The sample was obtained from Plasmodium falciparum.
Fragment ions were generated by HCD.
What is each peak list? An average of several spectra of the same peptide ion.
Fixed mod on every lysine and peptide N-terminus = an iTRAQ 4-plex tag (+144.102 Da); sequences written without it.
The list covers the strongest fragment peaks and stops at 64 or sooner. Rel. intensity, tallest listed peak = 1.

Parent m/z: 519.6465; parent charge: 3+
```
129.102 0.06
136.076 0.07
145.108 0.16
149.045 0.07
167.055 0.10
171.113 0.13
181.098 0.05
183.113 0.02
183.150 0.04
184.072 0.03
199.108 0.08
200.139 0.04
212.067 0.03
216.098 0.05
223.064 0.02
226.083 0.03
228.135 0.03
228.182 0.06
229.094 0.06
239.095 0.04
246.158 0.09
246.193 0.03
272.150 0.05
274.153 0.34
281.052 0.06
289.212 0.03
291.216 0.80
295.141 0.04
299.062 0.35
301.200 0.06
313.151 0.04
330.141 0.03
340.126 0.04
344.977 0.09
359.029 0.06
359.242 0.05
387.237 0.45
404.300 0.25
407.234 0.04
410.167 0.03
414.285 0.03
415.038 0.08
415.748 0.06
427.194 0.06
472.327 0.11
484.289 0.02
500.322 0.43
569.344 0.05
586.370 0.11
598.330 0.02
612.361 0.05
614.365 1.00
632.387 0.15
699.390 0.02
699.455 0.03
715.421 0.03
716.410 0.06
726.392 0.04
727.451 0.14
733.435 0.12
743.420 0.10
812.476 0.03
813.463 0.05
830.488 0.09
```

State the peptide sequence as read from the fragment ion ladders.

The 3+ precursor ion, m/z 519.6465, has neutral mass 1555.918 Da.

Take water plus a proton (19.018) as the start and read the y series from the C-terminus:
y1 291.216: +272.198 = K(+144.10)
y2 404.300: +113.084 = L/I
y4 632.387: +228.087 = a gap consistent with M + P, or N + N
y5 733.435: +101.048 = T
y6 830.488: +97.053 = P
End of the y ladder to MH+: 726.44 = an unassigned stretch

In the b series, reading runs from the N-terminus and begins at a proton (1.007):
b1 274.153: +273.146 = E with the terminal +144.10
b2 387.237: +113.084 = L/I
b3 500.322: +113.085 = L/I
b4 614.365: +114.043 = N
b5 727.451: +113.086 = L/I

Reading, N- to C-terminus: ELLNLPT(228.087 Da)LK (unresolved stretches are given as masses). L = Leu or Ile.

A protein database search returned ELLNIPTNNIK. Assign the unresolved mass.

228.087 Da is NN, whose residues add up to 228.086.
Peptide mass: 1555.918 Da (calculated).

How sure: high, 99%
Peak labels:
- b4, 614.365
- y1, 291.216
- b2, 387.237
- b3, 500.322
- b1, 274.153
- y2, 404.300
- tag ion, 145.108
- y4, 632.387
- b5, 727.451
- internal PT-28, 171.113
- y5, 733.435
- a3, 472.327
- a4, 586.370
- y6, 830.488
- a1, 246.158
- internal PT, 199.108
- y6^2, 415.748
- internal NN, 229.094
- y5-17, 716.410
- internal PTNN, 427.194
- y6-17, 813.463
- a2, 359.242
- internal PT-18, 181.098
- internal TN, 216.098
- internal PTN-18, 295.141
- internal LN-28, 200.139
- internal PTN, 313.151
- y6-17^2, 407.234
- internal LN, 228.135
- a5, 699.455
- internal TNN, 330.141
- y6-18, 812.476
- y5-18, 715.421